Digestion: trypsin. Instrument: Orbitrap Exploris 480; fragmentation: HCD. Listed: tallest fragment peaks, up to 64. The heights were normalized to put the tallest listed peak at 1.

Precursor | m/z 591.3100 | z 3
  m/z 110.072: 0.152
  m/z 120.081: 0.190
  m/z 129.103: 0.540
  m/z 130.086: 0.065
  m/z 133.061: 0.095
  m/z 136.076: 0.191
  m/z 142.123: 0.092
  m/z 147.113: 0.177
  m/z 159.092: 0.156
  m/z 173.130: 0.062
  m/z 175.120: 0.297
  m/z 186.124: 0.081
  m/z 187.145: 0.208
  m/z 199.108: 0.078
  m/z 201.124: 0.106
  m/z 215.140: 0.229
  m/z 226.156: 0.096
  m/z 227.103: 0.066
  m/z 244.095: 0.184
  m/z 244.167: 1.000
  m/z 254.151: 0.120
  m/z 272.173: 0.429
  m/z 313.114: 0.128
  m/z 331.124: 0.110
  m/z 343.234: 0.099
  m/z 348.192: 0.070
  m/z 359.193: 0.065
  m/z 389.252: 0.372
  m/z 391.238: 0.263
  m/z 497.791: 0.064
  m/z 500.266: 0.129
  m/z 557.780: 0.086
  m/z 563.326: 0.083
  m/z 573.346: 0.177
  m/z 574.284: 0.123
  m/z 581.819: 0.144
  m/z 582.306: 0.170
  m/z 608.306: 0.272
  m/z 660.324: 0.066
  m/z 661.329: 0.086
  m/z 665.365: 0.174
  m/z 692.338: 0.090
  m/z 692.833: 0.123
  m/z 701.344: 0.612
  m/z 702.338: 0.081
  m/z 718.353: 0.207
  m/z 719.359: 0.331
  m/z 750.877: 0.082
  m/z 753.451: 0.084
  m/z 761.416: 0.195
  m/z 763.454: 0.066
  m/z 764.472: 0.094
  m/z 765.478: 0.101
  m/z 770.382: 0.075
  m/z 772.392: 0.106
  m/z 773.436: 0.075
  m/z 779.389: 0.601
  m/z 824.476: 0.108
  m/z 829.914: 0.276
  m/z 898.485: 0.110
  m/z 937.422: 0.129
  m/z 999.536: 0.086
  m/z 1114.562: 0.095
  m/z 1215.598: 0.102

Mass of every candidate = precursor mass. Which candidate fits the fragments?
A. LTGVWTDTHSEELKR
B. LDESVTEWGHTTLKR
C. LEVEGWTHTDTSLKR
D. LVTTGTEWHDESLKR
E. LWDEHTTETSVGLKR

A, which is LTGVWTDTHSEELKR. b and y ion matches: 14 for A, 3 for B, 2 for C, 2 for D and 2 for E.

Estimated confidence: 0.99
Peak labels: 175.12 (y1), 761.42 (y6), 898.49 (y7), 999.54 (y8), 500.27 (y8^2+), 1114.56 (y9), 557.78 (y9^2+), 1215.60 (y10), 608.31 (y10^2+), 701.34 (y11^2+), 750.88 (y12^2+), 779.39 (y13^2+), 829.91 (y14^2+), 215.14 (b2), 692.34 (y11-H2O^2+), 692.83 (y11-NH3^2+), 770.38 (y13-H2O^2+), 254.15 (b3-H2O), 187.15 (a2), 244.17 (a3), 110.07 (immonium H), 159.09 (immonium W)